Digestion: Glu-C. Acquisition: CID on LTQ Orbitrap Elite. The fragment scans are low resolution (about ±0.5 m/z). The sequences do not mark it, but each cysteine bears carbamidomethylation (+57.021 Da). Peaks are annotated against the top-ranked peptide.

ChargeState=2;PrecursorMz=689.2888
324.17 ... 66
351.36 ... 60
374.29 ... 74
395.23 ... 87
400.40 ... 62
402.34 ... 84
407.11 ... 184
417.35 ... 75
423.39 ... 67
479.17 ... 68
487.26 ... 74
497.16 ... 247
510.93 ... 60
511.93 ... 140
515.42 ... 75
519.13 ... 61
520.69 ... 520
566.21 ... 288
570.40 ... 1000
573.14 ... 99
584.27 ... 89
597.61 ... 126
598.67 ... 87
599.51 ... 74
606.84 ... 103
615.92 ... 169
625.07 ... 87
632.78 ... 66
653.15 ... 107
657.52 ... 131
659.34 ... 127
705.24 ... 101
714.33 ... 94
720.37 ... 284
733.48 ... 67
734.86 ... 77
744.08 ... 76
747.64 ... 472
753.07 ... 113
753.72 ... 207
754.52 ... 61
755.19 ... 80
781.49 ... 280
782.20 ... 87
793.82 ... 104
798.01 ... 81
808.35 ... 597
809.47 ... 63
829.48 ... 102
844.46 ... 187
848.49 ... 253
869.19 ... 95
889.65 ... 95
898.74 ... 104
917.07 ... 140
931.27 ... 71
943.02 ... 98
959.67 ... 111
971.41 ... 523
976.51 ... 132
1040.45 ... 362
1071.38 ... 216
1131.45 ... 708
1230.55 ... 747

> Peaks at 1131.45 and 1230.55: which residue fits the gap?
Subtraction gives 99.10, which matches the residue mass of valine (V) (99.07).

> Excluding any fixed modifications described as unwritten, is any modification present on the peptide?
Yes. Modification(s): acetylation on the N-terminus.

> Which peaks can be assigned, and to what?
407.11 is y3, 570.40 is y4, 976.51 is y7, 808.35 is b6, 971.41 is b7, 1131.45 is b8, 566.21 is b8²⁺, 1230.55 is b9, 615.92 is b9²⁺, 374.29 is a3, 809.47 is b6+i

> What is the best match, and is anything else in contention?
(ac)-MDIKDYYCVE (confidence 0.99)

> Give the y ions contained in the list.
y3, y4 and y7.

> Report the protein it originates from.
Long-chain-fatty-acid--CoA ligase 2 (lcf2, Q9P7D7), residues 1 to 10.

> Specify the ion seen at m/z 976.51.
m/z 976.51 = y7; the last 7 residues (KDYYCVE), charge 1+.

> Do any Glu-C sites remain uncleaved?
Zero missed sites.